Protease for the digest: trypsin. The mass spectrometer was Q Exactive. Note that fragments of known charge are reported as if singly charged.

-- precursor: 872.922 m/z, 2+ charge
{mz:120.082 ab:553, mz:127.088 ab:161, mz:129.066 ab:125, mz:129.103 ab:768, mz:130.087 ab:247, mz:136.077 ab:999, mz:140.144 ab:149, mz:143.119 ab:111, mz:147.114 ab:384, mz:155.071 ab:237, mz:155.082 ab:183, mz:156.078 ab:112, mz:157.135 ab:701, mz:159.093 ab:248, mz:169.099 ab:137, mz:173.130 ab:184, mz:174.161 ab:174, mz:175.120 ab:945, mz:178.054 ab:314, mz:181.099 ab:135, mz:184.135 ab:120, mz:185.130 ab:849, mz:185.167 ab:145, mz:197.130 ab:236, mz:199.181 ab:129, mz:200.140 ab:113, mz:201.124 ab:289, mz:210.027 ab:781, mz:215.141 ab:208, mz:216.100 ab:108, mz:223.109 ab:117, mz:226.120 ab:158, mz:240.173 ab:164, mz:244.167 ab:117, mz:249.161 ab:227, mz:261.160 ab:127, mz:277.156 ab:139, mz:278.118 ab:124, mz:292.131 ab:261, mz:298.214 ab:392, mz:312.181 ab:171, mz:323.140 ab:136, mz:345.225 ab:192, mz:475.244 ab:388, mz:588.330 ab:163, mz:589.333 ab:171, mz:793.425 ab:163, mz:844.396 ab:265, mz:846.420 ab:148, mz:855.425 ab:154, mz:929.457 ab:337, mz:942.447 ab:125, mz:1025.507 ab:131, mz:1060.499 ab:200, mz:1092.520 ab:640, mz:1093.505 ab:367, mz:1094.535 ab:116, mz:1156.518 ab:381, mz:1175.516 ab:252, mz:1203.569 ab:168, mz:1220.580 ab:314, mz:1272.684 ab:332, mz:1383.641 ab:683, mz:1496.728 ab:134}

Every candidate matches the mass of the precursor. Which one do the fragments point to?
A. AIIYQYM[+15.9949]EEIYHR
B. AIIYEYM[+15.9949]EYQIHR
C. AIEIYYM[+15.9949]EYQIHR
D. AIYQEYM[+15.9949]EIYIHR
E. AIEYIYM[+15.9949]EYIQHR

It is A, AIIYQYM[+15.9949]EEIYHR.

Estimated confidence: secure
Peak assignments:
imm. Y	136.077
a2	157.135
y1	175.120
b2	185.130
b3	298.214
y2	312.181
y3	475.244
y4	588.330
y6	846.420
y7-CH4SO	929.457
y8-CH4SO	1092.520
y8	1156.518
y9-CH4SO	1220.580
y10-CH4SO	1383.641
y11-CH4SO	1496.728